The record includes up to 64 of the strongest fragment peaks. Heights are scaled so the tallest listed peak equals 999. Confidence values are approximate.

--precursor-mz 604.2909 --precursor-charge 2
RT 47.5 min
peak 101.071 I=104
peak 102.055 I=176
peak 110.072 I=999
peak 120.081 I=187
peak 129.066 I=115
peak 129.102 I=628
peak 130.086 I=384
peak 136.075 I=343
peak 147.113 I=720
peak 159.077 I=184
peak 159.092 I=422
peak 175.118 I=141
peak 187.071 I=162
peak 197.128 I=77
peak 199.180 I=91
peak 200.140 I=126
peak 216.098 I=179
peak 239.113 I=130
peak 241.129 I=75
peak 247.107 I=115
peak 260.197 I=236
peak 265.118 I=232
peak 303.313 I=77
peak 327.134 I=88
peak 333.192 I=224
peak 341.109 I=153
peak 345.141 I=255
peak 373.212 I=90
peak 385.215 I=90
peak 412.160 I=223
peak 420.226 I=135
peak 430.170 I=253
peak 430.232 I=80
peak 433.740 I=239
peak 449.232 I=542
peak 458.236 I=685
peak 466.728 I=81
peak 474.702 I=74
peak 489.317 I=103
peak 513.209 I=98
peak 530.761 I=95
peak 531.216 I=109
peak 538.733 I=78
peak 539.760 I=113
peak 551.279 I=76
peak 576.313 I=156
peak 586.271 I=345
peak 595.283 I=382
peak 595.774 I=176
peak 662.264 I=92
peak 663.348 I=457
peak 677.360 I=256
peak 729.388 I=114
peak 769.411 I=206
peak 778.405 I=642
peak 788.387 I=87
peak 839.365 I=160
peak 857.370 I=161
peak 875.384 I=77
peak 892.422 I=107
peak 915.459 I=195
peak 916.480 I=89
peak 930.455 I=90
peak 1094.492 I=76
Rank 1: EYHTTGVSWK
Certainty: 99%
Close rivals: none
Molecular formula: C55H78N14O17 | Error: +0.3 ppm | Bonds covered: 8 of 9 | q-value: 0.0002 | Observed mass: 1206.567 Da
Assignments: 147.113 [y1] | 333.192 [y2] | 420.226 [y3] | 576.313 [y5] | 677.360 [y6] | 778.405 [y7] | 915.459 [y8] | 458.236 [y8 2+] | 539.760 [y9 2+] | 430.170 [b3] | 531.216 [b4] | 875.384 [b8] | 129.102 [y1-H2O] | 130.086 [y1-NH3] | 449.232 [y8-H2O 2+] | 530.761 [y9-H2O 2+] | 412.160 [b3-H2O] | 513.209 [b4-H2O] | 857.370 [b8-H2O] | 102.055 [a1] | 265.118 [a2] | 595.283 [precursor-H2O 2+] | 595.774 [precursor-NH3 2+] | 159.077 [internal-TG] | 239.113 [internal-HT] | 110.072 [Imm-H] | 136.075 [Imm-Y] | 159.092 [Imm-W]

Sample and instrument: Proteins were proteolysed with trypsin. Fragmentation used: HCD.